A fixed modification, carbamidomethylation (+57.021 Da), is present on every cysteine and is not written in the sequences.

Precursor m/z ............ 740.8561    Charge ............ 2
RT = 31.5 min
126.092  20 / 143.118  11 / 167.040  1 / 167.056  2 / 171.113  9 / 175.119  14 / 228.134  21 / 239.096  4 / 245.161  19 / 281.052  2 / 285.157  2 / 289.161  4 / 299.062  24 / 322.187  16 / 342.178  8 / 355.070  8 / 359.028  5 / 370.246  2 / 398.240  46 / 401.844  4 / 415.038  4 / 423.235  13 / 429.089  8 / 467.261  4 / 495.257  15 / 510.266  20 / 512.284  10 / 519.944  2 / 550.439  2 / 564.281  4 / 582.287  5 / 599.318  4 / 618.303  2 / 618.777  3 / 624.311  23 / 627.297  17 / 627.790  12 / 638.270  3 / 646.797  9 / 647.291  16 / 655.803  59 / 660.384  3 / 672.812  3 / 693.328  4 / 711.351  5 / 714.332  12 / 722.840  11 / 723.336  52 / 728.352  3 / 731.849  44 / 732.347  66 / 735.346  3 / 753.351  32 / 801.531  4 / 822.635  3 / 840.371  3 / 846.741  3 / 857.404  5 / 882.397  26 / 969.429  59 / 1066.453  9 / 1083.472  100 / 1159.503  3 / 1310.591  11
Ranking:
  GLGK[Acetyl]NSEENSTFR (confident, 98%)
PTMs: acetylation on K4 | Elemental formula: C61H97N19O24 | Monoisotopic mass: 1479.6954 Da | Source protein: Protocadherin beta-11 (PCDHB11, Q9Y5F2) | Observed mass: 1479.698 Da | Order not shown by the fragments: G1-L2
Assigned peaks:
1083.472	y9+
732.347	parent-NH3++
655.803	y11++
969.429	y8+
398.240	b4+
731.849	parent-H2O++
753.351	y6+
882.397	y7+
624.311	y5+
228.134	b3+
126.092	K(ac)-NH3 immonium
510.266	y4+
627.297	y10++
322.187	y2+
647.291	y11-NH3++
495.257	b5-NH3+
175.119	y1+
423.235	y3+
1310.591	y11+
143.118	a2+
512.284	b5+
171.113	b2+
1066.453	y9-NH3+
646.797	y11-H2O++
342.178	int(GK[Acetyl]N)
582.287	b6-NH3+
857.404	b8+
599.318	b6+
728.352	b7+
840.371	b8-NH3+
735.346	y6-H2O+
618.777	y10-NH3++
370.246	a4+
285.157	int(K[Acetyl]N)

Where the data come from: organism=Homo sapiens. Enzymatic digestion was performed using trypsin. The technique used to fragment the peptides was HCD.